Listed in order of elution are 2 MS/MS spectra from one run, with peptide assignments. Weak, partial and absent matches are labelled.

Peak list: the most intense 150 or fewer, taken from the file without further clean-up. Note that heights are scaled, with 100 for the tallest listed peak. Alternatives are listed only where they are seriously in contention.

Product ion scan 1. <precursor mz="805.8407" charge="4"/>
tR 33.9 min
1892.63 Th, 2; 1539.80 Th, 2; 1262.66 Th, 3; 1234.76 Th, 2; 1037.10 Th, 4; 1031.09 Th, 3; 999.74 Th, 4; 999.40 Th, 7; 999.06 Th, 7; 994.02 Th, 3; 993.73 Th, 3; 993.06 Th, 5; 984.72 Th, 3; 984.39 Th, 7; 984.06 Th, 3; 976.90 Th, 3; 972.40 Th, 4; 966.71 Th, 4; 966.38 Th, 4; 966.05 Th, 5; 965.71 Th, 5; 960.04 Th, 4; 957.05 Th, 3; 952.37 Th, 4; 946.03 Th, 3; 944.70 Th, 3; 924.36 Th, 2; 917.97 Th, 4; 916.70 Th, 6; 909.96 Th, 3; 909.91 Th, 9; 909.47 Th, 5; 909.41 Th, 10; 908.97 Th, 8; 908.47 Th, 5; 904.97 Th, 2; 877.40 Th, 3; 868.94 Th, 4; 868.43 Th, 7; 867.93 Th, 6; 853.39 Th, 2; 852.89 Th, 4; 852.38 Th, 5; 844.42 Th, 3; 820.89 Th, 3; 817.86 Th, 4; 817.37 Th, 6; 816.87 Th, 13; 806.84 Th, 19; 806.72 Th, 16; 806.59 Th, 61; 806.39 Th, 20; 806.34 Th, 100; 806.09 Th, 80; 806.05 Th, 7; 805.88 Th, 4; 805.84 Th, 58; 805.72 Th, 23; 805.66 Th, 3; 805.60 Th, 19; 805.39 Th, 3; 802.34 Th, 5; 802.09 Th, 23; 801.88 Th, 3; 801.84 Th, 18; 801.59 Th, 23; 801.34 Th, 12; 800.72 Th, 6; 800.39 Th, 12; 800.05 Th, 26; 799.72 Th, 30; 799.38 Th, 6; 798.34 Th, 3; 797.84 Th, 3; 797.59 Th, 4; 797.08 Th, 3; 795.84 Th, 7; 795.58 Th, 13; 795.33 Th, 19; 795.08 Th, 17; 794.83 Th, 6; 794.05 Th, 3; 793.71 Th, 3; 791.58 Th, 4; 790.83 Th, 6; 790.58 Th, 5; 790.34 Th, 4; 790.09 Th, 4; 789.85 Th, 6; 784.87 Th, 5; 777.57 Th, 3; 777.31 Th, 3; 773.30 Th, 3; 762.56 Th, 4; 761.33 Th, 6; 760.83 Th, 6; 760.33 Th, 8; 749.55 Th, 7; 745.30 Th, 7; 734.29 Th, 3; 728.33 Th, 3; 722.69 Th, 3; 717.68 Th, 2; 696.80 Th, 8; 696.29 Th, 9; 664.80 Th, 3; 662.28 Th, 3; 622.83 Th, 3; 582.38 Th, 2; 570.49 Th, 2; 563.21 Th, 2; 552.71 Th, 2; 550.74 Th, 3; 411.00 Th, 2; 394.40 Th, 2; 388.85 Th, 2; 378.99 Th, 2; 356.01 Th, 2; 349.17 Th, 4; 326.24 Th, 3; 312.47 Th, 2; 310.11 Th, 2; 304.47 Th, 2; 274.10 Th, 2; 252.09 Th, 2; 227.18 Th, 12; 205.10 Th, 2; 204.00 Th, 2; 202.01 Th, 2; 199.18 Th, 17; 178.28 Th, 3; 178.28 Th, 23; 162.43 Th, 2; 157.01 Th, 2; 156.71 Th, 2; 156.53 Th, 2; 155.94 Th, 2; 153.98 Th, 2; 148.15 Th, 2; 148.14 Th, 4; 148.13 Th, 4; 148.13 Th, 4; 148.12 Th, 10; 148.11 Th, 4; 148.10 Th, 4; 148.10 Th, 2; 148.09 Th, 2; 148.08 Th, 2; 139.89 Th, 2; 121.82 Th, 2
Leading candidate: unidentified

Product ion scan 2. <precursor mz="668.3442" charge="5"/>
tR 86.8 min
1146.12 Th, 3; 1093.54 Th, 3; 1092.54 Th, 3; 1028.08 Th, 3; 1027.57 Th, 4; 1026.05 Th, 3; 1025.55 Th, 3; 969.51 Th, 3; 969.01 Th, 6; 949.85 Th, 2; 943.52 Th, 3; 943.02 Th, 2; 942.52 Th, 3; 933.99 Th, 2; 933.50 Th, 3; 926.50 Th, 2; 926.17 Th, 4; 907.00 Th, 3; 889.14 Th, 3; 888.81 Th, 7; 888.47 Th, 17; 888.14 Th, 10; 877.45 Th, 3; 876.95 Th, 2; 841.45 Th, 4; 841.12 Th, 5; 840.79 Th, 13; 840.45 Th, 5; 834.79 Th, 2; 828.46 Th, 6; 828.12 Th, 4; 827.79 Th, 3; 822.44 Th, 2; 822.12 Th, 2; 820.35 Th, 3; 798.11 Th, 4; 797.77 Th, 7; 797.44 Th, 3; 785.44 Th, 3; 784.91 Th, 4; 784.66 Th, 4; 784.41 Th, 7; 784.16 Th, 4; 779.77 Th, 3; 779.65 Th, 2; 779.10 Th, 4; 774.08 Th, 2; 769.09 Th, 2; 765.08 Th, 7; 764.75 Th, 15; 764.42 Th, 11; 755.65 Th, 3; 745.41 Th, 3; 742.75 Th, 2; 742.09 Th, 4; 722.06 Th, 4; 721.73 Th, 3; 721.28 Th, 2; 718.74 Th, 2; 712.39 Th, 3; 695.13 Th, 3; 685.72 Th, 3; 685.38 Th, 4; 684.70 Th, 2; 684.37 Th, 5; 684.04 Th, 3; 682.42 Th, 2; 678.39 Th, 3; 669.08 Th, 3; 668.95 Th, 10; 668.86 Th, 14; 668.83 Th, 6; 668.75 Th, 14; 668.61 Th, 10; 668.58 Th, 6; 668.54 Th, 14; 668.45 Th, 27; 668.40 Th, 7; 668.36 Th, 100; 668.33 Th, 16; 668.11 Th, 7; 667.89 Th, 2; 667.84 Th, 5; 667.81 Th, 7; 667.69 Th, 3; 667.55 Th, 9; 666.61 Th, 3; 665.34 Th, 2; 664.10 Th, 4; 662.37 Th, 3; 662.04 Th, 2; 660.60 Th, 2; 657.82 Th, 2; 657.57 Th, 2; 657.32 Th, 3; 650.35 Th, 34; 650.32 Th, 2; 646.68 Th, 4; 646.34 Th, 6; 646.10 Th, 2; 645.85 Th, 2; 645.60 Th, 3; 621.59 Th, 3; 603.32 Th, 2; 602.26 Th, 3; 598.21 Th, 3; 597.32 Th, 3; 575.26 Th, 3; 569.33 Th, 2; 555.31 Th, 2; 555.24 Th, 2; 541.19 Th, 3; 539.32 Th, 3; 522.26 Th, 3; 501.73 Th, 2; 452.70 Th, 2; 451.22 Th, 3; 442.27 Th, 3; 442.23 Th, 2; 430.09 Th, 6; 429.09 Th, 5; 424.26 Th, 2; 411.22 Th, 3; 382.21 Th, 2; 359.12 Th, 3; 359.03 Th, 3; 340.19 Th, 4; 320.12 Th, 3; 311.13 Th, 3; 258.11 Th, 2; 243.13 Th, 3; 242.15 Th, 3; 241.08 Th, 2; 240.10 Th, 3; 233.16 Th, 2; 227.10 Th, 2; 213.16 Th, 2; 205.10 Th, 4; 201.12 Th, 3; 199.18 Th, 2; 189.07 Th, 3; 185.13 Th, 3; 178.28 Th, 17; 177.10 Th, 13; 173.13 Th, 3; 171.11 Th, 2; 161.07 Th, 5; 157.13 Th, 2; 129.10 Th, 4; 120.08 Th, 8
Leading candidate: not identified

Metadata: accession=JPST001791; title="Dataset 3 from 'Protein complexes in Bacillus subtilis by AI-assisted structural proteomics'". Sample species: Bacillus subtilis subsp. subtilis str. 168. Cells crosslinked in suspension with DSSO, lysed; soluble proteome fractionated by protein SEC into pools; tryptic digestion; crosslinked peptides enriched by SCX and separated by peptide SEC; Orbitrap Fusion Lumos or Q Exactive HF LC-MS/MS. The sample: strain: 168; material: cells, soluble proteome; treatment: in-cell crosslinking with DSSO; extract: crosslinked peptides enriched by cation exchange and size exclusion chromatography. Proteolytic enzyme: trypsin. Acquisition instrument: Orbitrap Fusion Lumos.